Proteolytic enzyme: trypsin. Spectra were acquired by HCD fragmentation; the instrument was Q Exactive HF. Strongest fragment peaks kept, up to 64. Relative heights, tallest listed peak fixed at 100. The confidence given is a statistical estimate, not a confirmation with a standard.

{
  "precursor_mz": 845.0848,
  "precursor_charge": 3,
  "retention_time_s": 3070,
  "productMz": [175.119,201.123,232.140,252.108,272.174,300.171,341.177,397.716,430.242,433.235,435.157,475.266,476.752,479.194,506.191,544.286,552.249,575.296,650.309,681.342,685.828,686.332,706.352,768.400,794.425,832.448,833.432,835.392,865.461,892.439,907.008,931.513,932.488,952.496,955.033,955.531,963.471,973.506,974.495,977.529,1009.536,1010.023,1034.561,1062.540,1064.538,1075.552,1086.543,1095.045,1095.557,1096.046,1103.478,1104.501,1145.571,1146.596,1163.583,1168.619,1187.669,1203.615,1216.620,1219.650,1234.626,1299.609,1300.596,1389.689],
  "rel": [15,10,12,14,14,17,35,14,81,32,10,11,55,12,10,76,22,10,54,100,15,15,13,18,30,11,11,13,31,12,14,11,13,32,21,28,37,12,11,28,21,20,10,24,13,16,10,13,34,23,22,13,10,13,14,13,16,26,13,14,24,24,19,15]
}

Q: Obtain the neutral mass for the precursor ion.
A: 2532.233 Da, i.e. (m/z − 1.00728) × 3.

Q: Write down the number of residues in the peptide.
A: A total of 22 residues.

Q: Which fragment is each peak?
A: {"681.342": "y6", "430.242": "y4", "544.286": "y5", "476.752": "y9++", "650.309": "y12++", "963.471": "b7", "341.177": "y6++", "952.496": "y9", "433.235": "y8++", "865.461": "y8", "794.425": "y7", "1299.609": "y12", "1062.540": "b8", "1234.626": "b10", "1103.478": "y10", "552.249": "y10++", "686.332": "y13++ iso1", "175.119": "y1", "685.828": "y13++", "252.108": "internal HN", "1163.583": "b9", "397.716": "y7++", "1216.620": "b10-H2O", "706.352": "b5", "892.439": "b6", "479.194": "internal WYE", "232.140": "y2", "201.123": "internal VT", "435.157": "internal PVC(+47.98)S", "506.191": "internal PVC(+47.98)SA", "1145.571": "b9-H2O"}

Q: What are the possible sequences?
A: {"KVWYEWAVTAPVC(+47.98)SAIHNPTGR": "strong"}

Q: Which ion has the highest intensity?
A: That peak, m/z 681.342, is y6: the last 6 residues (HNPTGR), charge 1+.

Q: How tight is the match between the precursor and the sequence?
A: Theoretical m/z 845.0813; mass error +4.2 ppm.

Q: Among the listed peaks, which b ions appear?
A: b5, b6, b7, b8, b9 and b10.